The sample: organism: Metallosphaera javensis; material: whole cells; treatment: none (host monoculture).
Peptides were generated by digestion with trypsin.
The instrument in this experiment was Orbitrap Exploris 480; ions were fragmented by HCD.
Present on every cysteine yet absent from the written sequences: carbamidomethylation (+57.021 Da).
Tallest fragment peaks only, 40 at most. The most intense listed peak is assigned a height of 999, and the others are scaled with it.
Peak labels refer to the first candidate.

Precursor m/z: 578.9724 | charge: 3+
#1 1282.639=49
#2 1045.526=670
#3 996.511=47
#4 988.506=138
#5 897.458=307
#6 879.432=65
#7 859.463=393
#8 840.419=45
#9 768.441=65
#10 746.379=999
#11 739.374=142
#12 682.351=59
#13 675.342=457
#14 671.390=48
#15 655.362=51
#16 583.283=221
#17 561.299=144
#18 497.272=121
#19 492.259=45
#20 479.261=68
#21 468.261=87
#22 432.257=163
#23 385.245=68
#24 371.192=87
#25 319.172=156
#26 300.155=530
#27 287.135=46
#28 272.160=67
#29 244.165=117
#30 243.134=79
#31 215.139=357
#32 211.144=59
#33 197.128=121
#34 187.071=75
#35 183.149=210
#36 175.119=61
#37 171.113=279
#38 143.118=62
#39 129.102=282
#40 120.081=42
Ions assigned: 746.379: b16(2+); 215.139: a2; 129.102: y1-18; 583.283: y5; 739.374: y7; 497.272: int PLGGTA; 244.165: y2; 468.261: y4; 243.134: b2; 272.160: int TAV; 879.432: y9-18; 682.351: y6; 1282.639: y14; 996.511: y10; 287.135: int GGTA; 840.419: y8
Best candidate: EIPLGGTAVGTGVN[Deamidated]SHPK
Estimated probability: 0.98
PTMs: deamidation on N14
Monoisotopic mass: 1733.8948 Da
Error: +0.3 ppm
Intensity explained: 39%
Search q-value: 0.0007
Neutral mass: 1733.895 Da
Order not fixed by the main ion series: E1-I2, P3-L4, G5-A8, V9-G10, S15-H16, P17-K18